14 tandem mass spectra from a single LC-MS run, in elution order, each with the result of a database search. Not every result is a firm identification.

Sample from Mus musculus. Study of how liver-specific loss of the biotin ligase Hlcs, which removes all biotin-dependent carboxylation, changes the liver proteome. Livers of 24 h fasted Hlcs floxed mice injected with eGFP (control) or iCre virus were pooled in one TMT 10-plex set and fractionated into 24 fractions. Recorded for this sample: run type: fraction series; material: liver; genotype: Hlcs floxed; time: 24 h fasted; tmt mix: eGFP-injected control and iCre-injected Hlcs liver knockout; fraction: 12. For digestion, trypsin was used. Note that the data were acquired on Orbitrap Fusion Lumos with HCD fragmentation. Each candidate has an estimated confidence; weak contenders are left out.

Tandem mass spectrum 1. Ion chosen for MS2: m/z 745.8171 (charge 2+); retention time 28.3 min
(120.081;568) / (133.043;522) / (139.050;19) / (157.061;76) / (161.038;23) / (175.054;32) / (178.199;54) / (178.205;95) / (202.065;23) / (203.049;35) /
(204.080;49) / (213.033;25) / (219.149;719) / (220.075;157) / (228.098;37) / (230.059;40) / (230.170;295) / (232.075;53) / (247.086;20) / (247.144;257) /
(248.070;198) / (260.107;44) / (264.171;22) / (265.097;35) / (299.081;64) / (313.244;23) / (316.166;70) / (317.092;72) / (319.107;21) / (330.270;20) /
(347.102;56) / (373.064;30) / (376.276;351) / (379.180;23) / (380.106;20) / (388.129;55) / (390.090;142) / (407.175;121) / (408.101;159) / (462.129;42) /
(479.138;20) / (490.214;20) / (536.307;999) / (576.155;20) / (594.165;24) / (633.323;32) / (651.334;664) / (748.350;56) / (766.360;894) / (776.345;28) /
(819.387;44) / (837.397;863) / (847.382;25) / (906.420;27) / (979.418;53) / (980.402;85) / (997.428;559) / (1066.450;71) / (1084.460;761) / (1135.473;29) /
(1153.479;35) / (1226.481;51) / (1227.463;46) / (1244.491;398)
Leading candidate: FVC[Carbamidomethyl]SC[Carbamidomethyl]ADDC[Carbamidomethyl]K[TMT6plex]
Conf.: 99%
Modified residues: carbamidomethylation on C3, carbamidomethylation on C5, carbamidomethylation on C9 and a TMT 6/10/11-plex tag on K10
Calculated monoisotopic mass: 1489.6203 Da
Precursor error: -0.4 ppm
Share of listed intensity explained: 90%
Annotation:
mz,ion
376.276,y1
536.307,y2
651.334,y3
766.360,y4
837.397,y5
997.428,y6
1084.460,y7
1244.491,y8
247.144,b2
407.175,b3
633.323,y3-18
748.350,y4-18
819.387,y5-18
979.418,y6-18
980.402,y6-17
490.214,y6-18^2
1066.450,y7-18
1226.481,y8-18
1227.463,y8-17
219.149,a2
379.180,a3
204.080,internal C[Carbamidomethyl]A-28
220.075,internal C[Carbamidomethyl]S-28
230.059,internal C[Carbamidomethyl]S-18
232.075,internal C[Carbamidomethyl]A
248.070,internal C[Carbamidomethyl]S
260.107,internal VC[Carbamidomethyl]
319.107,internal SC[Carbamidomethyl]A
347.102,internal C[Carbamidomethyl]AD
390.090,internal C[Carbamidomethyl]SC[Carbamidomethyl]-18
408.101,internal C[Carbamidomethyl]SC[Carbamidomethyl]
462.129,internal C[Carbamidomethyl]ADD
479.138,internal C[Carbamidomethyl]SC[Carbamidomethyl]A
120.081,immonium F
133.043,immonium C(cam)
230.170,whole tag

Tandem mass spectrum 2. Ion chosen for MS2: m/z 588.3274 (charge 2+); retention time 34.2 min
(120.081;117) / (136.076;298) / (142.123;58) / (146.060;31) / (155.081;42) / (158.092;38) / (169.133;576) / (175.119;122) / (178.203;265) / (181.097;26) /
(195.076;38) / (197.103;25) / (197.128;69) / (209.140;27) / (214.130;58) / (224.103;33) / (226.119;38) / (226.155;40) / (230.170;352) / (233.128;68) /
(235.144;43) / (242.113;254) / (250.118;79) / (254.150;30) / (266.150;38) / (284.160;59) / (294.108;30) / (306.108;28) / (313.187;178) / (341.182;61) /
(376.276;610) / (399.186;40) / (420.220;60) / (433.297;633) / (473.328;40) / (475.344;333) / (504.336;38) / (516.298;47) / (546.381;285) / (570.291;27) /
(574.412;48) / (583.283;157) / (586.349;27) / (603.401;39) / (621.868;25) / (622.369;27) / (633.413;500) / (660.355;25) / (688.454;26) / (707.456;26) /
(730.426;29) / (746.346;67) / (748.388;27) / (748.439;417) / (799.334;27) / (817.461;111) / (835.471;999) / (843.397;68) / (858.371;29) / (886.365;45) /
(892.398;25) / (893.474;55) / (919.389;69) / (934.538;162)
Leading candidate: SGPVSDSLGK[TMT6plex]
Conf.: 99%
Modified residues: a TMT 6/10/11-plex tag on K10
Calculated monoisotopic mass: 1174.6397 Da
Precursor error: +0.5 ppm
Share of listed intensity explained: 67%
Annotation:
mz,ion
376.276,y1
433.297,y2
546.381,y3
633.413,y4
748.439,y5
835.471,y6
934.538,y7
516.298,y8^2
242.113,b3
341.182,b4
730.426,y5-18
817.461,y6-18
224.103,b3-18
313.187,a4
155.081,internal GP
169.133,internal PV-28
197.128,internal PV
254.150,internal GPV
266.150,internal PVS-18
284.160,internal PVS
399.186,internal PVSD
230.170,whole tag

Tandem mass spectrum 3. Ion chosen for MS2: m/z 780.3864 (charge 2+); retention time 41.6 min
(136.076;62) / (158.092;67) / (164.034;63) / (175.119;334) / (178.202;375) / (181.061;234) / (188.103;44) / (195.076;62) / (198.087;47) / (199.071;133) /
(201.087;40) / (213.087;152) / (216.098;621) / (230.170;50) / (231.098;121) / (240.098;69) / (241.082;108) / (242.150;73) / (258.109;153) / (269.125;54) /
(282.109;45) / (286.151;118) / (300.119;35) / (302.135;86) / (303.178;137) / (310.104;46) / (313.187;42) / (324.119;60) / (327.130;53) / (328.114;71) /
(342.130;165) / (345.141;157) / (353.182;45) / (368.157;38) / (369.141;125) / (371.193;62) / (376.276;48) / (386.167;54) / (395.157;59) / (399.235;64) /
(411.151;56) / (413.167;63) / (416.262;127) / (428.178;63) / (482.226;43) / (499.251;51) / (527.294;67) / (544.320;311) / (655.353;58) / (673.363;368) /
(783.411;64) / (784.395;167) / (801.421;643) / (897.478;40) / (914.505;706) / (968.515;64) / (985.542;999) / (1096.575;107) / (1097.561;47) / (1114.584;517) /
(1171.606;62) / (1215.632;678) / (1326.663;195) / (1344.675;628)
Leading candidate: SQETEALQEQLQR
Conf.: 99%
Modified residues: none
Calculated monoisotopic mass: 1558.7587 Da
Precursor error: -0.3 ppm
Share of listed intensity explained: 83%
Annotation:
mz,ion
175.119,y1
303.178,y2
416.262,y3
544.320,y4
673.363,y5
801.421,y6
914.505,y7
985.542,y8
1114.584,y9
1215.632,y10
1344.675,y11
216.098,b2
345.141,b3
158.092,y1-17
286.151,y2-17
399.235,y3-17
527.294,y4-17
655.353,y5-18
783.411,y6-18
784.395,y6-17
897.478,y7-17
968.515,y8-17
1096.575,y9-18
1097.561,y9-17
1326.663,y11-18
198.087,b2-18
199.071,b2-17
327.130,b3-18
328.114,b3-17
428.178,b4-18
188.103,a2
201.087,internal EA
213.087,internal ET-18
231.098,internal ET
240.098,internal QE-18
242.150,internal LQ
258.109,internal QE
302.135,internal TEA
313.187,internal ALQ
353.182,internal LQE-18
368.157,internal QEQ-18
371.193,internal LQE
386.167,internal QEQ
499.251,internal LQEQ

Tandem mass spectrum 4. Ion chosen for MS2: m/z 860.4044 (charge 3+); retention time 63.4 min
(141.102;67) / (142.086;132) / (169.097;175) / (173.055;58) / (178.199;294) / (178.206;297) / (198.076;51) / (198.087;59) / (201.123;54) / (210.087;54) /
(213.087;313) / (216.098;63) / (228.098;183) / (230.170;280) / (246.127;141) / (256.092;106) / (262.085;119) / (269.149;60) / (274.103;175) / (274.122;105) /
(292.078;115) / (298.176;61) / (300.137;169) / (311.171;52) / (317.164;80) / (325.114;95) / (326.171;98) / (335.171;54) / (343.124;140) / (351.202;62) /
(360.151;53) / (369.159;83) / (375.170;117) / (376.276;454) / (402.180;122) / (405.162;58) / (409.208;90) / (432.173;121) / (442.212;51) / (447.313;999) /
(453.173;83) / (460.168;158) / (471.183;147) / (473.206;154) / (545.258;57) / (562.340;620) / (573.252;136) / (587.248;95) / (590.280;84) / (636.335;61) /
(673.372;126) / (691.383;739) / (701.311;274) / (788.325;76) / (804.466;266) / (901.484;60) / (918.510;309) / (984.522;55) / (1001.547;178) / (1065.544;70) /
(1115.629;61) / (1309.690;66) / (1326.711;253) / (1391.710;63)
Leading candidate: DGTSQPAMC[Carbamidomethyl]LQPDIM[Oxidation]NLEDAK[TMT6plex]
Conf.: 98%
Modified residues: carbamidomethylation on C9, oxidation on M15 and a TMT 6/10/11-plex tag on K21
Calculated monoisotopic mass: 2578.1916 Da
Precursor error: -0.1 ppm
Share of listed intensity explained: 76%
Annotation:
mz,ion
376.276,y1
447.313,y2
562.340,y3
691.383,y4
804.466,y5
918.510,y6
1065.544,y7
173.055,b2
274.103,b3
788.325,b8
673.372,y4-18
901.484,y6-17
1001.547,y7-64
1326.711,y10-64
256.092,b3-18
343.124,b4-18
471.183,b5-18
141.102,internal PA-28
169.097,internal PA
198.087,internal SQ-18
213.087,internal PD
216.098,internal SQ
246.127,internal C[Carbamidomethyl]L-28
262.085,internal M[Oxidation]N
274.122,internal C[Carbamidomethyl]L
292.078,internal MC[Carbamidomethyl]
300.137,internal PAM
326.171,internal PDI
375.170,internal IM[Oxidation]N
402.180,internal C[Carbamidomethyl]LQ
405.162,internal MC[Carbamidomethyl]L
460.168,internal PAMC[Carbamidomethyl]
473.206,internal PDIM[Oxidation]
573.252,internal PAMC[Carbamidomethyl]L
587.248,internal PDIM[Oxidation]N
701.311,internal PAMC[Carbamidomethyl]LQ
230.170,whole tag

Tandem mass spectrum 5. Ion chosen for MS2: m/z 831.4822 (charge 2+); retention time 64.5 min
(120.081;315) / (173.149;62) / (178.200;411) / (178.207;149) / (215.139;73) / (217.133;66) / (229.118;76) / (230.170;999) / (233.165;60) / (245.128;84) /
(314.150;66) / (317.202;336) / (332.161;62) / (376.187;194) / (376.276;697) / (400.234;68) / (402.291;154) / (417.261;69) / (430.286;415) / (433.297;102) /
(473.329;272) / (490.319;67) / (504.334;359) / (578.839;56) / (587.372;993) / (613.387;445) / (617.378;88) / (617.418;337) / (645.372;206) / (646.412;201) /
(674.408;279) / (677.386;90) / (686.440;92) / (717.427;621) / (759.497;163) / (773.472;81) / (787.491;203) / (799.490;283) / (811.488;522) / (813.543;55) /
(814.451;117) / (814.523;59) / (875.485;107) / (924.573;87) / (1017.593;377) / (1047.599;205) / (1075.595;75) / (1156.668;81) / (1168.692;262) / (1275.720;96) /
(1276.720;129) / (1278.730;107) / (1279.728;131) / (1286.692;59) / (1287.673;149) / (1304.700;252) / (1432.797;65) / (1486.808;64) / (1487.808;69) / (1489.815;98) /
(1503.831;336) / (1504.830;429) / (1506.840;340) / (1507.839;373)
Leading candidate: LDFLRPFSVPNK[TMT6plex]
Conf.: 99%
Modified residues: a TMT 6/10/11-plex tag on K12
Calculated monoisotopic mass: 1660.9504 Da
Precursor error: -0.3 ppm
Share of listed intensity explained: 39%
Annotation:
mz,ion
376.276,y1
490.319,y2
587.372,y3
686.440,y4
773.472,y5
1017.593,y7
717.427,y10^2
229.118,b2
376.187,b3
645.372,b5
1075.595,b9
1286.692,b11
1156.668,y8-17
578.839,y8-17^2
617.378,a5
1047.599,a9
314.150,internal PFS-18
332.161,internal PFS
417.261,internal FLR
120.081,immonium F
230.170,whole tag

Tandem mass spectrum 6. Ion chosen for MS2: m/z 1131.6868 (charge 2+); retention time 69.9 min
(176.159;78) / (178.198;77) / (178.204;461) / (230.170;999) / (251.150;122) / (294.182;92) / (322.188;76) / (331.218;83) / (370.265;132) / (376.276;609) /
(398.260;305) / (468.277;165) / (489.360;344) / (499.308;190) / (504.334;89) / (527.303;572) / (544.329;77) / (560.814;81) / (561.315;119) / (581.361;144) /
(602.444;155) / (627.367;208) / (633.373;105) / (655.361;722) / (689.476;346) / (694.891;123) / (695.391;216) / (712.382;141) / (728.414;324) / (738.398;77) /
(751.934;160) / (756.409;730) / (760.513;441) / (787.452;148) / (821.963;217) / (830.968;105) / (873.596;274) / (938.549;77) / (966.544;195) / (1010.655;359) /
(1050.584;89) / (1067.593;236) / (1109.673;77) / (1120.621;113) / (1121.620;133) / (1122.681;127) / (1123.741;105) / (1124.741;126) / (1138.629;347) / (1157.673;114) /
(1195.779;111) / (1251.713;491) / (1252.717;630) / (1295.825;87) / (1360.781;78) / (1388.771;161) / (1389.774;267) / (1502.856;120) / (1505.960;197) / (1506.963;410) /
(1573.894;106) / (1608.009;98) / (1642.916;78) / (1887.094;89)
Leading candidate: [TMT6plex]-PAEQTPLTALHLASLIK[TMT6plex] selected as M+1
Conf.: 90%
Modified residues: a TMT 6/10/11-plex tag on the N-terminus and a TMT 6/10/11-plex tag on K17
Calculated monoisotopic mass: 2260.3560 Da
Share of listed intensity explained: 78%
Annotation:
mz,ion
376.276,y1
489.360,y2
602.444,y3
689.476,y4
760.513,y5
873.596,y6
1010.655,y7
1123.741,y8
1295.825,y10
1505.960,y12
398.260,b2
527.303,b3
655.361,b4
756.409,b5
966.544,b7
1067.593,b8
1138.629,b9
1251.713,b10
1388.771,b11
694.891,b11^2
738.398,b5-18
1120.621,b9-18
370.265,a2
499.308,a3
627.367,a4
728.414,a5
938.549,a7
1360.781,a11
1122.681,parent-17^2
251.150,internal LH
322.188,internal ALH
633.373,internal PLTALH
230.170,whole tag
695.391,b11^2 13C
1121.620,b9-18 13C
1124.741,y8 13C
1252.717,b10 13C
1389.774,b11 13C
1506.963,y12 13C

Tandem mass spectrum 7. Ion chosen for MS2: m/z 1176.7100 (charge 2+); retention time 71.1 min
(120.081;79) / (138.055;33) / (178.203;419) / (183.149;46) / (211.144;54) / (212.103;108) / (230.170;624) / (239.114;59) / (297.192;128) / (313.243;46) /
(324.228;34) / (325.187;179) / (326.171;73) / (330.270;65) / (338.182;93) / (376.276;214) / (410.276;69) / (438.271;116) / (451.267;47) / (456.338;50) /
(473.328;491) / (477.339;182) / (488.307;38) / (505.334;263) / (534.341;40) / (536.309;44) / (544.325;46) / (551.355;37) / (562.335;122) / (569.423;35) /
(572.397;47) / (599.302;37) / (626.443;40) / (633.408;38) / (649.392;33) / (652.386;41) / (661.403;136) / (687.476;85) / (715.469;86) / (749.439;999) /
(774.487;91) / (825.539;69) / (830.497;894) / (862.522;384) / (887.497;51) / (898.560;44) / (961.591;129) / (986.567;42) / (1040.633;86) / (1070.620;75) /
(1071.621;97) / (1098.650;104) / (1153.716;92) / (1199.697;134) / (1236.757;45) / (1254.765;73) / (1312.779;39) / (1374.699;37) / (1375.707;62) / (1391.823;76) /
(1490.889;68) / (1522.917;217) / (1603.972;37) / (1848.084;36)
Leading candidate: K[TMT6plex]FPLDPLITHVLPFEK[TMT6plex]
Conf.: 90%
Other candidates: [TMT6plex]-KFPLDPLITHVLPFEK[TMT6plex], 10%
These differ only in where the modification sits.
Modified residues: a TMT 6/10/11-plex tag on K1 and a TMT 6/10/11-plex tag on K16
Calculated monoisotopic mass: 2351.4023 Da
Precursor error: +1.3 ppm
Share of listed intensity explained: 70%
Annotation, assuming the first:
mz,ion
376.276,y1
652.386,y3
749.439,y4
862.522,y5
961.591,y6
1098.650,y7
1199.697,y8
1312.779,y9
1522.917,y11
505.334,b2
715.469,b4
830.497,b5
1040.633,b7
1153.716,b8
1254.765,b9
1391.823,b10
1490.889,b11
1603.972,b12
1848.084,b14
488.307,b2-17
1236.757,b9-18
330.270,a1
477.339,a2
687.476,a4
183.149,internal PL-28
211.144,internal PL
239.114,internal TH
324.228,internal PLI
326.171,internal PLD
338.182,internal THV
451.267,internal ITHV
536.309,internal PLDPL
562.335,internal PLITH
649.392,internal PLDPLI
661.403,internal PLITHV
120.081,immonium F
230.170,whole tag

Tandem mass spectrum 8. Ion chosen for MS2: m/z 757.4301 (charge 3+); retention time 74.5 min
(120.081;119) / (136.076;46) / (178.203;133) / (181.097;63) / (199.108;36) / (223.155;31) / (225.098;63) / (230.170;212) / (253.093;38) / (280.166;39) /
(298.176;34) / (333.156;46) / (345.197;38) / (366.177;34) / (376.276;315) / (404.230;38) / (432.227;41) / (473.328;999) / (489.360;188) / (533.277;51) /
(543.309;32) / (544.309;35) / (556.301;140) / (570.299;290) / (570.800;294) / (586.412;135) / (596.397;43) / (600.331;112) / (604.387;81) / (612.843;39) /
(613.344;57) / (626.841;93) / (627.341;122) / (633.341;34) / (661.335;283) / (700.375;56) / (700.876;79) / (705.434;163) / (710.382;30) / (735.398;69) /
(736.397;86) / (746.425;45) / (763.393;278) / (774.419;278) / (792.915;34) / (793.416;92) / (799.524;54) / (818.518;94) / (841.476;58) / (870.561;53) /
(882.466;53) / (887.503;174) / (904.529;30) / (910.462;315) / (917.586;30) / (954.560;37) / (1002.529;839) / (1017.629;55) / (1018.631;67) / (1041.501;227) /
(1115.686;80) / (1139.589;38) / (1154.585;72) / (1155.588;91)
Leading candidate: [TMT6plex]-DSTQLLDHLFANVIPK[TMT6plex] selected as M+1
Conf.: 75%
Other candidates: anything else, 25%
Annotation:
mz,ion
376.276,y1
473.328,y2
586.412,y3
799.524,y5
870.561,y6
1017.629,y7
345.197,b1
432.227,b2
533.277,b3
661.335,b4
774.419,b5
887.503,b6
1002.529,b7
1139.589,b8
570.299,b8^2
626.841,b9^2
700.375,b10^2
792.915,b12^2
404.230,a2
633.341,a4
746.425,a5
225.098,internal DH-28
253.093,internal DH
333.156,internal FAN
366.177,internal LDH
120.081,immonium F
230.170,whole tag
570.800,b8^2 13C
627.341,b9^2 13C
700.876,b10^2 13C
793.416,b12^2 13C
1018.631,y7 13C

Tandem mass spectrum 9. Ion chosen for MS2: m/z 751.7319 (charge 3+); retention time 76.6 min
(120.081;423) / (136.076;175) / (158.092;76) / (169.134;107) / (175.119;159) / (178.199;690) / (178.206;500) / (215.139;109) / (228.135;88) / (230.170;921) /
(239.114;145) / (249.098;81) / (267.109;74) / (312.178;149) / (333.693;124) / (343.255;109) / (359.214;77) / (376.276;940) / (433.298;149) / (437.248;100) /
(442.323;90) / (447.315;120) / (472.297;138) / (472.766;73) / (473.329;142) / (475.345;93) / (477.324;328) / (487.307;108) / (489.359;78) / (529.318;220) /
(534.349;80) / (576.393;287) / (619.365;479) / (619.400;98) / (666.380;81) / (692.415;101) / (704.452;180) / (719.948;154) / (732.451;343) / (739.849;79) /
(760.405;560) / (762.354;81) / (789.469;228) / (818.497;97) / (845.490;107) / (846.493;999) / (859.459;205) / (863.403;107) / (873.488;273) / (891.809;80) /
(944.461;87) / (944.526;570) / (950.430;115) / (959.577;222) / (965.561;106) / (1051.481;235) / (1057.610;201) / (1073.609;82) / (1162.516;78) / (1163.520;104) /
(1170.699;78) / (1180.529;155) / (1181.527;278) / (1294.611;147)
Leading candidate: [TMT6plex]-EIFLNILETSTSSFEHR selected as M+1
Conf.: 99%
Modified residues: a TMT 6/10/11-plex tag on the N-terminus
Calculated monoisotopic mass: 2251.1688 Da
Share of listed intensity explained: 40%
Annotation:
mz,ion
175.119,y1
312.178,y2
762.354,y6
863.403,y7
950.430,y8
1051.481,y9
1180.529,y10
359.214,b1
472.297,b2
619.365,b3
732.451,b4
846.493,b5
959.577,b6
158.092,y1-17
1162.516,y10-18
704.452,a4
818.497,a5
120.081,immonium F
230.170,whole tag
1163.520,y10-18 13C
1181.527,y10 13C

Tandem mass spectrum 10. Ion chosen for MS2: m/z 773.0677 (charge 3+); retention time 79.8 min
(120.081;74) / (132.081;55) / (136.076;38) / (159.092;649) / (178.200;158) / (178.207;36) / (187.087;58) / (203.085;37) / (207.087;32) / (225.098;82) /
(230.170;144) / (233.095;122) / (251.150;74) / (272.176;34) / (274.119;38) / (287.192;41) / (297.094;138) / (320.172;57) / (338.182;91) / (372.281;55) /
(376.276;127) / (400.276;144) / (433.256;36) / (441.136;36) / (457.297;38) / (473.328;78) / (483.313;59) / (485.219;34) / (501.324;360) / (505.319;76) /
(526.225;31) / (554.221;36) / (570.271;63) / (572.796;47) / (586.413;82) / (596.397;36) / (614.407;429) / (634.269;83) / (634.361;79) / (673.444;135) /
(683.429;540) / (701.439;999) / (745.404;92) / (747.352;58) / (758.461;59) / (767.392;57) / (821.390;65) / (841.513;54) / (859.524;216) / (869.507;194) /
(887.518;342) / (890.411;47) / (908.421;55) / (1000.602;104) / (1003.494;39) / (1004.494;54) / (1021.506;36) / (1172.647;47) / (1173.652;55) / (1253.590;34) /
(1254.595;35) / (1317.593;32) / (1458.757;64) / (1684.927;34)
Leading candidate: [TMT6plex]-GLTLSWIGDGNNILHSIM[Oxidation]M
Conf.: 95%
Other candidates: [TMT6plex]-GLTLSWIGDGNNILHSIMM[Oxidation], 5%
These differ only in where the modification sits.
Modified residues: a TMT 6/10/11-plex tag on the N-terminus and oxidation on M18
Calculated monoisotopic mass: 2316.1809 Da
Precursor error: +0.2 ppm
Share of listed intensity explained: 78%
Annotation, assuming the first:
mz,ion
297.094,y2
634.269,y5
747.352,y6
1317.593,y12
287.192,b1
400.276,b2
501.324,b3
614.407,b4
701.439,b5
887.518,b6
1000.602,b7
1172.647,b9
233.095,y2-64
570.271,y5-64
1253.590,y12-64
483.313,b3-18
596.397,b4-18
683.429,b5-18
869.507,b6-18
372.281,a2
473.328,a3
586.413,a4
673.444,a5
859.524,a6
767.392,parent-17^3
207.087,internal HS-18
225.098,internal HS
251.150,internal LH
274.119,internal SW
320.172,internal LHS-18
338.182,internal LHS
485.219,internal HSIM[Oxidation]
159.092,immonium W
230.170,whole tag
1173.652,b9 13C
1254.595,y12-64 13C

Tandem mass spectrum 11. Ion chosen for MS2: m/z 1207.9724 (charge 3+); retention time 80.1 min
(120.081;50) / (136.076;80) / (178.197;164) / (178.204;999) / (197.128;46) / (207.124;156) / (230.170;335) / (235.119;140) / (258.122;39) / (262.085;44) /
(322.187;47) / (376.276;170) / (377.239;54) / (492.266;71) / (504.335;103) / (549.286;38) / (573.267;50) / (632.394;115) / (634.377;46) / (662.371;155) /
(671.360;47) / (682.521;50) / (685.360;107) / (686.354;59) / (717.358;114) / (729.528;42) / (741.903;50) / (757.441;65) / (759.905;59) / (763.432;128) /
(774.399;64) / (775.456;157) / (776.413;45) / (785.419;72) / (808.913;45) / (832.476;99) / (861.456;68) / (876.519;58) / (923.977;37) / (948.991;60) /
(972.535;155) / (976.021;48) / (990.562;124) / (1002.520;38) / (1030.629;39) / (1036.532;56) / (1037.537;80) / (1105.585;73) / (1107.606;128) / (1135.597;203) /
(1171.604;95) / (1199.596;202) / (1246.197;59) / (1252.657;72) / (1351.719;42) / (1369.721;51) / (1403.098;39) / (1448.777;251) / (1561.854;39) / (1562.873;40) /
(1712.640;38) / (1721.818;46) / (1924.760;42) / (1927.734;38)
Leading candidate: [TMT6plex]-FDGILGM[Oxidation]GYPHISVNNVLPVFDNLMQQK[TMT6plex] selected as M+1
Conf.: 99%
Modified residues: a TMT 6/10/11-plex tag on the N-terminus, oxidation on M7 and a TMT 6/10/11-plex tag on K28
Calculated monoisotopic mass: 3619.8937 Da
Share of listed intensity explained: 59%
Annotation:
mz,ion
376.276,y1
504.335,y2
632.394,y3
763.432,y4
876.519,y5
990.562,y6
1105.585,y7
1252.657,y8
1351.719,y9
1448.777,y10
1561.854,y11
377.239,b1
492.266,b2
549.286,b3
662.371,b4
775.456,b5
832.476,b6
1036.532,b8
1199.596,b9
717.358,b11^2
923.977,b15^2
1135.597,b19^2
757.441,b5-18
972.535,b8-64
634.377,a4
1171.604,a9
197.128,internal PV
207.124,internal PH-28
235.119,internal PH
262.085,internal GM[Oxidation]G
573.267,internal PVFDN
686.354,internal PVFDNL
120.081,immonium F
136.076,immonium Y
230.170,whole tag
1037.537,b8 13C

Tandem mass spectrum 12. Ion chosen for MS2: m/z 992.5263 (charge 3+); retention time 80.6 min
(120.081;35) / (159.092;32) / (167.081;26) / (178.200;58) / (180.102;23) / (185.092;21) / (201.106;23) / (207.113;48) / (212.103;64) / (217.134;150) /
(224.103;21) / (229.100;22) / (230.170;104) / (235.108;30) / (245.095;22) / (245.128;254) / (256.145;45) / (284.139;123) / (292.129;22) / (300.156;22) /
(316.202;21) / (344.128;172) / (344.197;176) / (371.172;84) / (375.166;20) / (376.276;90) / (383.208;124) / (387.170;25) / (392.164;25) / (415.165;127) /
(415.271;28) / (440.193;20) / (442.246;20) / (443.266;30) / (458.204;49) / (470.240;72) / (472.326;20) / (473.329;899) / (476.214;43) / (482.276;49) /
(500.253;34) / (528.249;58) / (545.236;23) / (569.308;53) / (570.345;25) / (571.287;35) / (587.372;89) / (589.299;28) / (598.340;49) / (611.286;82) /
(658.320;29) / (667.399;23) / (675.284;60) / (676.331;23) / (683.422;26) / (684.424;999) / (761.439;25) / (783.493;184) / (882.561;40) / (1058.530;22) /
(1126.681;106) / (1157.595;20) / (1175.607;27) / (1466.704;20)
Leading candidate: SFGTTISPWVVPMDALM[Oxidation]PFVVPNPK[TMT6plex]
Conf.: 70%
Other candidates: SFGTTISPWVVPM[Oxidation]DALMPFVVPNPK[TMT6plex], 20%
These differ only in where the modification sits.
Annotation, assuming the first:
mz,ion
376.276,y1
473.329,y2
587.372,y3
684.424,y4
783.493,y5
882.561,y6
1126.681,y8
235.108,b2
292.129,b3
1175.607,b11
570.345,y3-17
667.399,y4-17
375.166,b4-18
476.214,b5-18
589.299,b6-18
676.331,b7-18
1058.530,b10-18
1157.595,b11-18
207.113,a2
167.081,internal SP-18
185.092,internal SP
201.106,internal PM-28
212.103,internal PN
217.134,internal PF-28
229.100,internal PM
245.095,internal M[Oxidation]P
245.128,internal PF
256.145,internal PW-28
284.139,internal PW
300.156,internal DAL
344.128,internal PMD
344.197,internal PFV
371.172,internal SPW
383.208,internal PWV
392.164,internal M[Oxidation]PF
415.165,internal PMDA
443.266,internal PFVV
470.240,internal SPWV
482.276,internal PWVV
528.249,internal PMDAL
675.284,internal PMDALM[Oxidation]
120.081,immonium F
159.092,immonium W
230.170,whole tag

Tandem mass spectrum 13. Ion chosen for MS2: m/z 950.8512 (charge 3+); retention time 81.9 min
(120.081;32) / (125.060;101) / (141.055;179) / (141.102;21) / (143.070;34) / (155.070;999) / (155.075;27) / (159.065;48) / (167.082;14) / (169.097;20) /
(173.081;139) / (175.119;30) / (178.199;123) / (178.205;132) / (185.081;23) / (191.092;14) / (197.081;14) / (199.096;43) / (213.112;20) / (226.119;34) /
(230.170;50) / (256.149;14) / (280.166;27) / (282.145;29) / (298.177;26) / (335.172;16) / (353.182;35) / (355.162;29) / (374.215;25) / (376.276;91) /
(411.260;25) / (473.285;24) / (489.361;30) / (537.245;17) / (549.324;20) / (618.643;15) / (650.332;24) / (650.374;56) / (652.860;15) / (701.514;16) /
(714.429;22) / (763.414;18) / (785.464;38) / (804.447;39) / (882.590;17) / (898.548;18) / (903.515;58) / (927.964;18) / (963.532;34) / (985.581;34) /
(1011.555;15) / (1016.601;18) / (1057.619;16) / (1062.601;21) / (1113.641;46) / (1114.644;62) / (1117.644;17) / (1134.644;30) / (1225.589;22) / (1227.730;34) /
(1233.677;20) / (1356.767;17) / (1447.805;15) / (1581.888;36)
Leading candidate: [TMT6plex]-VGYTPGVLTDATAELAVSLLLTTC[Carbamidomethyl]R
Conf.: 90%
Modified residues: a TMT 6/10/11-plex tag on the N-terminus and carbamidomethylation on C24
Calculated monoisotopic mass: 2849.5411 Da
Precursor error: -3.3 ppm
Share of listed intensity explained: 12%
Annotation:
mz,ion
175.119,y1
537.245,y4
650.332,y5
763.414,y6
963.532,y8
1062.601,y9
549.324,b3
650.374,b4
804.447,b6
903.515,b7
1016.601,b8
1117.644,b9
230.170,whole tag

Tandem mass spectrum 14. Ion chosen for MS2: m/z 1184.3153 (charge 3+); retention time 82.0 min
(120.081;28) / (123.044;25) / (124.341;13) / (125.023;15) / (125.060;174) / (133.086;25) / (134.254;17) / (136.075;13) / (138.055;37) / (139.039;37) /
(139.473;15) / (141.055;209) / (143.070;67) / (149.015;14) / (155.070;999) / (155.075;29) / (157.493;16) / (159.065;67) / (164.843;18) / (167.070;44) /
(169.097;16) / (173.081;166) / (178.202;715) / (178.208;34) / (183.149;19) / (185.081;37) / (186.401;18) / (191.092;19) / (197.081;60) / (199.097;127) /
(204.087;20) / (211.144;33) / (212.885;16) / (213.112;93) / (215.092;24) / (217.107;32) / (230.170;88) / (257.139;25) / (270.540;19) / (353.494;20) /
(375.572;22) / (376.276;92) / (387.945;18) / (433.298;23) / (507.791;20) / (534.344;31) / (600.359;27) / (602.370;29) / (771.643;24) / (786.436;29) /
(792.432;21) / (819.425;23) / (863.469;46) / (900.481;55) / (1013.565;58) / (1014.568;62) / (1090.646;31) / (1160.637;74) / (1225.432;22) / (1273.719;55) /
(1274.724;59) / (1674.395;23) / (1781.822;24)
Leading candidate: [TMT6plex]-AEGLWNLFLPAVSGLSQVDYALIAEETGK[TMT6plex] selected as M+1
Conf.: 90%
Modified residues: a TMT 6/10/11-plex tag on the N-terminus and a TMT 6/10/11-plex tag on K29
Calculated monoisotopic mass: 3548.9172 Da
Share of listed intensity explained: 18%
Annotation:
mz,ion
376.276,y1
433.298,y2
534.344,y3
792.432,y5
863.469,y6
600.359,b4
786.436,b5
900.481,b6
1013.565,b7
1160.637,b8
1273.719,b9
120.081,immonium F
136.075,immonium Y
230.170,whole tag
1014.568,b7 13C
1274.724,b9 13C